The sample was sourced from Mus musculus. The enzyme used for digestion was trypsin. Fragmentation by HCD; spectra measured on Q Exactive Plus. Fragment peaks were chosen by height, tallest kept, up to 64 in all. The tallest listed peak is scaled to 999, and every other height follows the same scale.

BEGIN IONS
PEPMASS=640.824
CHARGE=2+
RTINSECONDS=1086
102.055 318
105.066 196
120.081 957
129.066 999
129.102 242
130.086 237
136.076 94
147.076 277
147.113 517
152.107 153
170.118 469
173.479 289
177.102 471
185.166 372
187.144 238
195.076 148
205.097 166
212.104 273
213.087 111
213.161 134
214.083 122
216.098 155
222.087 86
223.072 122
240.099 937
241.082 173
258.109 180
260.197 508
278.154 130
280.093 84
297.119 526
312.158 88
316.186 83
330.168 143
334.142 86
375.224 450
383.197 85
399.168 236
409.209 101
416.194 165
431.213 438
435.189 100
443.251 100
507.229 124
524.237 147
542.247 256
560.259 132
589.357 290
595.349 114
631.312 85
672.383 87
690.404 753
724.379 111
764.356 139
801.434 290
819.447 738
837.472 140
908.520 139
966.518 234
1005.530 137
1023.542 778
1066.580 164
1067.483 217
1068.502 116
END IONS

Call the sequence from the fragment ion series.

At charge 2+, a precursor m/z of 640.824 gives a neutral mass of 1279.633 Da.

y ladder as read from the C-terminus, with water plus a proton (19.018) as the base:
y1 147.113: +128.095 = K
y2 260.197: +113.084 = L/I
y3 375.224: +115.027 = D
y 589.357: +214.133 = possibly L/I + T (order not shown)
y 690.404: +101.047 = T
y 819.447: +129.043 = E
y 966.518: +147.071 = F
y 1023.542: +57.024 = G
MH+ - last y ion: 257.10 = possibly A + W, or C(+57.02) + P, or E + Q (order not shown)

Reading, N- to C-terminus: (257.10 Da)GFET(214.133 Da)DLK (unresolved stretches are given as masses). Mass does not tell L from I, so L stands for either.

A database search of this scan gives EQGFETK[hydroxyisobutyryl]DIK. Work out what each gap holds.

257.10 Da is EQ, whose residues add up to 257.101.
214.133 Da is K[hydroxyisobutyryl], whose residues add up to 214.132.
Whole peptide: calculated 1279.630 Da, measured 1279.633.

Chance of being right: 90%
What each peak is:
y1	147.11
y2	260.20
y3	375.22
y4	589.36
y5	690.40
y6	819.45
y7	966.52
y8	1023.54
b2	258.11
y1-H2O	129.10
y1-NH3	130.09
y6-H2O	801.43
y8-H2O	1005.53
b2-H2O	240.10
b2-NH3	241.08
b3-H2O	297.12
a1	102.06
int GF-CO	177.10
int GF	205.10
int TK[hydroxyisobutyryl]	316.19
int K[hydroxyisobutyryl]D	330.17
int GFE	334.14
int TK[hydroxyisobutyryl]D	431.21
int GFET	435.19
int K[hydroxyisobutyryl]DI	443.25
int ETK[hydroxyisobutyryl]D	560.26
imm. F	120.08